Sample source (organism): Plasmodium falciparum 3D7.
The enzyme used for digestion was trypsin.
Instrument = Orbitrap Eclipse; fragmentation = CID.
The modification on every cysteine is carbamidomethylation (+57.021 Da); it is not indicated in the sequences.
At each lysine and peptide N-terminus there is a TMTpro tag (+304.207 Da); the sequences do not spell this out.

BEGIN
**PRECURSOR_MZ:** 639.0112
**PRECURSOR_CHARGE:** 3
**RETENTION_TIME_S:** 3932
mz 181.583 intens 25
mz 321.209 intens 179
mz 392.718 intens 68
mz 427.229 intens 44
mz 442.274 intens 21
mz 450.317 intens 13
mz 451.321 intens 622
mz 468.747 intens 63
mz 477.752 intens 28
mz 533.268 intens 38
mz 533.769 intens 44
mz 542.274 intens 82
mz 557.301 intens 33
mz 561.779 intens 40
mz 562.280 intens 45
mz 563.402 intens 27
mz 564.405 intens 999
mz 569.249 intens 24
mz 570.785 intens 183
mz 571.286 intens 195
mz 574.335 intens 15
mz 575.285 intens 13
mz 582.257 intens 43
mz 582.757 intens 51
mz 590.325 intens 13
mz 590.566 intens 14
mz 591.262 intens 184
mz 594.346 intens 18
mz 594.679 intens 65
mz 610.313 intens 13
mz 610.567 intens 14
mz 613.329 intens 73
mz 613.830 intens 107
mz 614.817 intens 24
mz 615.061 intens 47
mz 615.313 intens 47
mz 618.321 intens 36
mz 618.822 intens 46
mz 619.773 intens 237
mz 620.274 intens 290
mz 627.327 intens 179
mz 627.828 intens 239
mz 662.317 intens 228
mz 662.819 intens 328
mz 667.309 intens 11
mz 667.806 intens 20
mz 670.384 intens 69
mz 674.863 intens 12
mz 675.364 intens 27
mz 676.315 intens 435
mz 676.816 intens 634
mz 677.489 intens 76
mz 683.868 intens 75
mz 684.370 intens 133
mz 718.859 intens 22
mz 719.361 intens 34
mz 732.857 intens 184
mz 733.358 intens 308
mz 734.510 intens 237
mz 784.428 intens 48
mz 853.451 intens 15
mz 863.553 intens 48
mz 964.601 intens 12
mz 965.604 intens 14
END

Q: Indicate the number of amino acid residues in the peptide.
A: The peptide has 11 residues.

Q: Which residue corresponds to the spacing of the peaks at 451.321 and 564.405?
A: The peaks are 113.084 apart, matching leucine or isoleucine (L/I) with residue mass 113.084.

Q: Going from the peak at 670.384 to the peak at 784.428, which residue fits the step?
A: The gap is 114.044, which matches asparagine (N), residue mass 114.043.

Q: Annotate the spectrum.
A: 451.32 (y(1)), 564.41 (y(2)), 677.49 (y(3)), 734.51 (y(4)), 863.55 (y(5)), 964.60 (y(6)), 442.27 (b(1)), 557.30 (b(2)), 670.38 (b(3)), 784.43 (b(4)), 392.72 (b(4)++), 591.26 (b(7)++), 619.77 (b(8)++), 676.32 (b(9)++), 732.86 (b(10)++), 574.34 (y(8)-H3PO4++), 614.82 (y(8)-NH3++), 853.45 (b(5)-H3PO4), 427.23 (b(5)-H3PO4++), 477.75 (b(6)-H3PO4++), 542.27 (b(7)-H3PO4++), 582.26 (b(7)-H2O++), 570.79 (b(8)-H3PO4++), 627.33 (b(9)-H3PO4++), 667.31 (b(9)-H2O++), 667.81 (b(9)-NH3++), 683.87 (b(10)-H3PO4++), 571.29 (b(8)-H3PO4++ iso1), 582.76 (b(7)-H2O++ iso1), 620.27 (b(8)++ iso1), 627.83 (b(9)-H3PO4++ iso1), 676.82 (b(9)++ iso1), 733.36 (b(10)++ iso1), 965.60 (y(6) iso1)

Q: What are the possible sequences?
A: HDINS(ph)TEGIIK (99%)